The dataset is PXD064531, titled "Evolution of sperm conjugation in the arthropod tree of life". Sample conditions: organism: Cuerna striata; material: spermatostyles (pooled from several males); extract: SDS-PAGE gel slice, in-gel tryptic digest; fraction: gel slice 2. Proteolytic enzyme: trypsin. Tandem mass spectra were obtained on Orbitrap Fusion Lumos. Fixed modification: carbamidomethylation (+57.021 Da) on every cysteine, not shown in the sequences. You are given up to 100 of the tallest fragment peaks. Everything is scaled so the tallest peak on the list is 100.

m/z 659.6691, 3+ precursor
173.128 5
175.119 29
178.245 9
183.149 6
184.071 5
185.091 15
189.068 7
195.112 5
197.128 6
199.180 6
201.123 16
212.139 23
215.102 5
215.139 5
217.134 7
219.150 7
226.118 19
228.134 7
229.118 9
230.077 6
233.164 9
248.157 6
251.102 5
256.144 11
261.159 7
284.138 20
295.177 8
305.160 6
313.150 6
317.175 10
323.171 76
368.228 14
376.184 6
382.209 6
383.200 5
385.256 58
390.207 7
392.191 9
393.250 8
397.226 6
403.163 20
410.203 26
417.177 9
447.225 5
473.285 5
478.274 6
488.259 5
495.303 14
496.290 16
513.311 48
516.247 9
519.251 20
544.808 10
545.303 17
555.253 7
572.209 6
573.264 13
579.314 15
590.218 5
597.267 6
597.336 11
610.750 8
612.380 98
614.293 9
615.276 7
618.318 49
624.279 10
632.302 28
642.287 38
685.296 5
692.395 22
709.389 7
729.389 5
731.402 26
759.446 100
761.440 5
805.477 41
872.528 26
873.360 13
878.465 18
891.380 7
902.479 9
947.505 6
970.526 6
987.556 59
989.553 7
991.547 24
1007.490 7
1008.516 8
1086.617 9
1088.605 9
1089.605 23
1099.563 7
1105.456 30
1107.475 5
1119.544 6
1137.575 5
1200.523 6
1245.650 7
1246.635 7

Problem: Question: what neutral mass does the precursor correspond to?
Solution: 1975.985 Da [(m/z − 1.00728) × 3].

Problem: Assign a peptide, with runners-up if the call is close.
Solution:
1. MGVDIGCGTVDLFVQPIR | high, 99%

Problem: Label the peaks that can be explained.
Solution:
175.119	y1
385.256	y3
513.311	y4
612.380	y5
759.446	y6
872.528	y7
987.556	y8
1086.617	y9
189.068	b2
403.163	b4
516.247	b5
573.264	b6
891.380	b9
1105.456	b11
368.228	y3-NH3
495.303	y4-H2O
496.290	y4-NH3
970.526	y8-NH3
555.253	b6-H2O
873.360	b9-H2O
1200.523	b12-H2O
376.184	int(DLF)

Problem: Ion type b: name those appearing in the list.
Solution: b2, b4, b5, b6, b9 and b11.